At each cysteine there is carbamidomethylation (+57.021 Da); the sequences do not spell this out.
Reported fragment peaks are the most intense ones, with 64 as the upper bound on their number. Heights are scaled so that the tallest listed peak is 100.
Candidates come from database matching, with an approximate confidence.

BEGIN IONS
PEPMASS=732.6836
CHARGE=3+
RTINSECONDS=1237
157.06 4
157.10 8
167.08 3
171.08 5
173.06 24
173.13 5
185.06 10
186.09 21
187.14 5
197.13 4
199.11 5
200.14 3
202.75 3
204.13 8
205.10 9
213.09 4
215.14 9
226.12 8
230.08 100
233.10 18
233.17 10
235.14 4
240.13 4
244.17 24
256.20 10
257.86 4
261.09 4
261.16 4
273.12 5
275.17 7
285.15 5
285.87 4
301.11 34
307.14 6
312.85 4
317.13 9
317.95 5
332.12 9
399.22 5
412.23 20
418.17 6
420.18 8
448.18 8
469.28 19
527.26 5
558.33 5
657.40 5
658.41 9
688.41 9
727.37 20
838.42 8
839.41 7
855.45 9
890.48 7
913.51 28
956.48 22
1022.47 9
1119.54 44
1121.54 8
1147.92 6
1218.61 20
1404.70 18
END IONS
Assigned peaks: y2 +QK = 275.17, y3 +H = 412.23, y4 +D = 527.26, y6 +SL = 727.37, y8 +TQ = 956.48, y9 +Y = 1119.54, y10 +V = 1218.61, b2 +DG = 173.06, b3 +G = 230.08, b4 +A = 301.11, b5 +F = 448.18, a4 = 273.12, internal GQ = 186.09, internal IT-CO = 187.14, internal IT-H2O = 197.13, internal TM-CO = 205.10, internal IT = 215.14, internal TM = 233.10, internal FI-CO = 233.17, internal FI = 261.16, internal MGQ = 317.13, internal TMGQ = 418.17
Proposed peptides:
* DGGAFITMGQVYTQSLDHQK | very high, 99%
Mods: none
Monoisotopic mass: 2195.0317 Da
Error: -1.2 ppm
Protein: Uncharacterized protein HP_0396 (HP_0396, O25157)
Residues: 151-170

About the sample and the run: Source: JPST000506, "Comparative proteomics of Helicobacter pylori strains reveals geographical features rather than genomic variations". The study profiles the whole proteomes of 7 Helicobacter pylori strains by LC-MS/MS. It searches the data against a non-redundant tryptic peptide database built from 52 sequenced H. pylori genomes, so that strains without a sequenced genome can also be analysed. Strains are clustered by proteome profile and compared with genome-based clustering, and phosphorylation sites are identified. Conditions of this sample: organism: Helicobacter pylori. Peptides were generated by digestion with trypsin.